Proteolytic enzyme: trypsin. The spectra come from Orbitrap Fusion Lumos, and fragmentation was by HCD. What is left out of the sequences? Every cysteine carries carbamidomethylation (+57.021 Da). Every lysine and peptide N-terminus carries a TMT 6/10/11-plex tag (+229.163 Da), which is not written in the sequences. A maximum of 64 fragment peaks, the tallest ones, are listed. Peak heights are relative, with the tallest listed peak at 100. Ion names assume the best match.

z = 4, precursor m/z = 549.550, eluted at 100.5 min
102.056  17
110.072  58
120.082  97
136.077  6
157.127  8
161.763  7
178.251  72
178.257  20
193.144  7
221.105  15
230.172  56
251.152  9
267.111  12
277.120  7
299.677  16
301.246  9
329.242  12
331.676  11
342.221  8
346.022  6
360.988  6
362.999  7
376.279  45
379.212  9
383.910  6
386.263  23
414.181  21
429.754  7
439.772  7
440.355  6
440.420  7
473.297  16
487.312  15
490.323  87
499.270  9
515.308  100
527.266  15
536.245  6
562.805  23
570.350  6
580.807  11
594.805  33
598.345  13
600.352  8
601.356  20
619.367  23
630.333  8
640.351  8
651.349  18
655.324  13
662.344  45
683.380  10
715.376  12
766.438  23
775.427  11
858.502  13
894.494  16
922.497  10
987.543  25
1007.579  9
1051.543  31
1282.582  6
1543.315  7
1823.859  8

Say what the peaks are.
376.279 is y1; 490.323 is y2; 619.367 is y3; 766.438 is y4; 894.494 is y5; 1007.579 is y6; 329.242 is b1; 386.263 is b2; 515.308 is b3; 662.344 is b4; 775.427 is b5; 922.497 is b6; 1051.543 is b7; 594.805 is b8++; 651.349 is b9++; 715.376 is b10++; 473.297 is y2-NH3; 601.356 is y3-H2O; 598.345 is b4-CH4SO; 858.502 is b6-CH4SO; 987.543 is b7-CH4SO; 301.246 is a1; 487.312 is a3; 251.152 is int(HL); 267.111 is int(EH); 277.120 is int(FE); 379.212 is int(HLQ); 414.181 is int(FEH); 527.266 is int(IFEH); 102.056 is imm E; 110.072 is imm H; 120.082 is imm F; 230.172 is intact tag

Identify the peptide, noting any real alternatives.
* VGEM(ox)IFEHLQFENK - 99%

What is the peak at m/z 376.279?
m/z 376.279 = y1; the last residue (K), charge 1+.